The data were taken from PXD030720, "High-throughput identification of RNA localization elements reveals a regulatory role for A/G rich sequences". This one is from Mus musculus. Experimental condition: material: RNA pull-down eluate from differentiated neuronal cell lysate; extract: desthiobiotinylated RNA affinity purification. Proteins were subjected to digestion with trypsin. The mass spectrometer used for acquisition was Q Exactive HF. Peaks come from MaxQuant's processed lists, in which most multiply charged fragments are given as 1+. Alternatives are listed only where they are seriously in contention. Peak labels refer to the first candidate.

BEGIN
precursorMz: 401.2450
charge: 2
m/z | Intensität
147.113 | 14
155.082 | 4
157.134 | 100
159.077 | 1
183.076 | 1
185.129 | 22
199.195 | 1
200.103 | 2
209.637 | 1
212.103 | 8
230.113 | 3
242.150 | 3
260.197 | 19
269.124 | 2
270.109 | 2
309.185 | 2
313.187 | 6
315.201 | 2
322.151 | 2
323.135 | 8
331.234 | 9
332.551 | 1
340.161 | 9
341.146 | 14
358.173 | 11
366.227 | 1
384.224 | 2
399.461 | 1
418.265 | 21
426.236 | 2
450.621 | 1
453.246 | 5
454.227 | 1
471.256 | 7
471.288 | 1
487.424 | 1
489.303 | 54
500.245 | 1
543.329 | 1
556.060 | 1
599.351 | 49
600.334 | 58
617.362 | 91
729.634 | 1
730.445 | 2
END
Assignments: 147.11: y1 +K, 260.20: y2 +L, 331.23: y3 +A, 418.27: y4 +S, 209.64: y4²⁺, 489.30: y5 +A, 617.36: y6 +Q, 309.19: y6²⁺, 730.45: y7 +L, 185.13: b2 +AL, 313.19: b3 +Q, 384.22: b4 +A, 471.26: b5 +S, 471.29: y5-H2O, 599.35: y6-H2O, 600.33: y6-NH3, 453.25: b5-H2O, 454.23: b5-NH3, 157.13: a2, 159.08: AS internal, 200.10: QA internal, 212.10: ASA-H2O internal, 230.11: ASA internal, 242.15: LQ internal, 358.17: QASA internal
Best hit: ALQASALK
ID confidence: firm
Mods: none; Molecular formula: C35H64N10O11; Monoisotopic mass: 800.4756 Da; Bonds covered: 7 of 7; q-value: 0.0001; Precursor neutral mass: 800.475 Da; Order not fixed by the main ion series: none